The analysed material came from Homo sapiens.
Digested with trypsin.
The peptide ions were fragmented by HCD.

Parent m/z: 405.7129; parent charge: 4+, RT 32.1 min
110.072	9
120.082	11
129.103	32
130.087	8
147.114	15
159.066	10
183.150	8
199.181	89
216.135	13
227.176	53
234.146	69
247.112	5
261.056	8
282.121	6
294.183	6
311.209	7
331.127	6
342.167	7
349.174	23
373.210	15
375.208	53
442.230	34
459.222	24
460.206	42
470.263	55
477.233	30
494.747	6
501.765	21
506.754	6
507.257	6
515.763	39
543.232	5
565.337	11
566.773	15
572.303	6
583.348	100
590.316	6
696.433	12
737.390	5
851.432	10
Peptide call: KM(ox)VLSGHNFLQDSK (99%)
Modified residues: oxidation on M2 | Molecular formula: C70H114N20O22S | Calculated monoisotopic mass: 1618.8137 Da | Error: +5.4 ppm | Intensity explained: 55% | Cleavages seen: 10 of 13 | Protein: Nuclear factor of activated T-cells, cytoplasmic 1 (NFATC1, O95644) | Order not shown by the fragments: K1-V3, S5-G6
Fragment matches: 110.072 (imm H) | 120.082 (imm F) | 129.103 (y1-H2O) | 130.087 (y1-NH3) | 147.114 (y1) | 216.135 (y2-H2O) | 234.146 (y2) | 247.112 (M(ox)V internal) | 282.121 (SGH internal) | 311.209 (b3-CH4SO) | 331.127 (QDS internal) | 349.174 (y3) | 375.208 (b3) | 442.230 (b8++) | 459.222 (y4-H2O) | 460.206 (y4-NH3) | 477.233 (y4) | 494.747 (y8++) | 506.754 (b9-H2O++) | 507.257 (b9-H2O++ 13C) | 515.763 (b9++) | 566.773 (y10++) | 572.303 (b10++) | 590.316 (y5) | 737.390 (y6) | 851.432 (y7)